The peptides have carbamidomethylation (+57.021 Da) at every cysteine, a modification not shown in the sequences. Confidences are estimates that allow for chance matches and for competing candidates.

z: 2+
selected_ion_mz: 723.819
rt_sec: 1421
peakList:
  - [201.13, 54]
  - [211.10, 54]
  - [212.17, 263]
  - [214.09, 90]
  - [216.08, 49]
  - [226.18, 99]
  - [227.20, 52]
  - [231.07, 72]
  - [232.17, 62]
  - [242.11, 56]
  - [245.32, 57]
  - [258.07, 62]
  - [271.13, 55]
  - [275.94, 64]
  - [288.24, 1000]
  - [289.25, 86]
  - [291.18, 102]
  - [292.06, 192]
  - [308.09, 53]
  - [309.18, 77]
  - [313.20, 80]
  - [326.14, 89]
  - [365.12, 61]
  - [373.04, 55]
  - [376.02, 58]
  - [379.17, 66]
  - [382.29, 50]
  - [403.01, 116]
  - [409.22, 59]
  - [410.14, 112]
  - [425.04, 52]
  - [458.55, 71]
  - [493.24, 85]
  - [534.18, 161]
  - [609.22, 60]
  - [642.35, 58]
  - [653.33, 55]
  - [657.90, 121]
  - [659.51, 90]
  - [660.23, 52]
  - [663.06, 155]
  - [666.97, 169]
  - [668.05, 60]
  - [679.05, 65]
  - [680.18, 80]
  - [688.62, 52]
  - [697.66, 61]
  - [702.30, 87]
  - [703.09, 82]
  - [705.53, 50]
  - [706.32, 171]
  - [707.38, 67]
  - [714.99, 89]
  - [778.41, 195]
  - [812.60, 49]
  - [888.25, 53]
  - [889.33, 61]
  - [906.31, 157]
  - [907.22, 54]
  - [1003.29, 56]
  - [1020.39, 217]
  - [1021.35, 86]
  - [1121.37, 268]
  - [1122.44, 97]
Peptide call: NPNTNQDEMDIR
ID confidence: 99%
Theoretical neutral mass: 1445.6205 Da
Explained intensity: 57%
Bonds covered: 10 of 11
From protein: HTH-type transcriptional regulator GanR (ganR, O07008)
Position in protein: 181-192
Order not fixed by the main ion series: I11-R12
Annotation: 288.24 y2, 1121.37 y9, 212.17 b2, 1020.39 y8, 778.41 y6, 666.97 y11^2, 534.18 y4, 906.31 y7, 663.06 y5, 657.90 y11-H2O^2, 403.01 y3, 410.14 b4-NH3, 1122.44 y9 13C, 326.14 b3, 714.99 parent-H2O^2, 1021.35 y8 13C, 309.18 b3-NH3, 889.33 y7-NH3, 409.22 b4-H2O, 1003.29 y8-NH3, 271.13 y2-NH3, 907.22 y7 13C, 308.09 b3-H2O, 888.25 y7-H2O

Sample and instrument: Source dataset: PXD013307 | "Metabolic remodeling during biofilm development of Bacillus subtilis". The sample was obtained from Bacillus subtilis subsp. subtilis NCIB 3610 = ATCC 6051 = DSM 10. Conditions of this sample: strain: NCIB 3610; material: pellicle biofilm cells; time: 32 h. Proteins were digested with trypsin. For these spectra the fragmentation method was HCD. Fragment m/z values are accurate only to about 0.5.